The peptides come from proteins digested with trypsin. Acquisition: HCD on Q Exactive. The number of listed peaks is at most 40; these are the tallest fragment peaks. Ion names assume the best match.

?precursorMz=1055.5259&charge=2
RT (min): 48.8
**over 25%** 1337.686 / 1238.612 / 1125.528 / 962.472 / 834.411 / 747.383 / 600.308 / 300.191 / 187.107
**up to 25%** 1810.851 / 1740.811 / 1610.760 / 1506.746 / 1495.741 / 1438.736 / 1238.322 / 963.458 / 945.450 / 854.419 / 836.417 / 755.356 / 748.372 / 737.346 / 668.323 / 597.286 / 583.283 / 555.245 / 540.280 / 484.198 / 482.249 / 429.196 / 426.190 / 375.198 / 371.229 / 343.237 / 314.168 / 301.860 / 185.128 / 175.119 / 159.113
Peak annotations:
mz,ion
175.119,y1
375.198,y3
600.308,y5
747.383,y6
834.411,y7
962.472,y8
1125.528,y9
1238.612,y10
1337.686,y11
1438.736,y12
1495.741,y13
748.372,y13++
1610.760,y14
1810.851,y16
187.107,b2
300.191,b3
371.229,b4
583.283,y5-NH3
945.450,y8-NH3
597.286,b6-H2O
755.356,b8-H2O
854.419,b9-H2O
159.113,a2
185.128,IA internal
314.168,IAE internal
429.196,IAED internal
Call: SVIAEDGTVLYQSFPQAER
ID confidence: almost certain
PTMs: none | Chemical formula: C93H144N24O32 | Mass error: -0.3 ppm | Matched intensity: 84% | Precursor neutral mass: 2109.037 Da